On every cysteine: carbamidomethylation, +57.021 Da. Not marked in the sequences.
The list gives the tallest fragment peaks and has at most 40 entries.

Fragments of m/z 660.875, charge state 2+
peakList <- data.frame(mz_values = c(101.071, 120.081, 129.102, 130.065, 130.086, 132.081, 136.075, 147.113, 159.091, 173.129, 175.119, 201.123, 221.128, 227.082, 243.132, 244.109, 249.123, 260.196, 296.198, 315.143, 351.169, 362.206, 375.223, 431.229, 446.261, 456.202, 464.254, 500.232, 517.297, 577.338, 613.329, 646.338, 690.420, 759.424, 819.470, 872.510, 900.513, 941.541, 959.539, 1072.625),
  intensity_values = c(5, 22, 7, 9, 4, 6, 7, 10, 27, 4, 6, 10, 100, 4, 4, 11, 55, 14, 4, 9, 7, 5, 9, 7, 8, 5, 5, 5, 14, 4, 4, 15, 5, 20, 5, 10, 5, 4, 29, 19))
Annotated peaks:
120.081 → imm(F)
129.102 → y1-18
130.086 → y1-17
147.113 → y1
173.129 → internal LS-28
201.123 → internal LS
221.128 → a2
243.132 → internal LE
249.123 → b2
260.196 → y2
362.206 → b3
375.223 → y3
431.229 → b4-18
446.261 → y4
517.297 → y5
646.338 → y6
759.424 → y7
872.510 → y8
959.539 → y9
1072.625 → y10
Top candidate: TFLSLLEAADLK
Probability: 99%
Other possibilities: nothing close
Calculated monoisotopic mass: 1319.7337 Da; Explained intensity: 73%; Organism: Homo sapiens; Neutral mass: 1319.735 Da; Order not shown by the fragments: T1-F2

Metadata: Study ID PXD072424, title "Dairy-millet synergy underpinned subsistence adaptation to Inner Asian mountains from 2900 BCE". Sample source (organism): Homo sapiens. Conditions of this sample: material: dental calculus; extract: EDTA demineralization, FASP tryptic digest. Enzyme used for proteolysis: trypsin. MS/MS acquired on Q Exactive HF.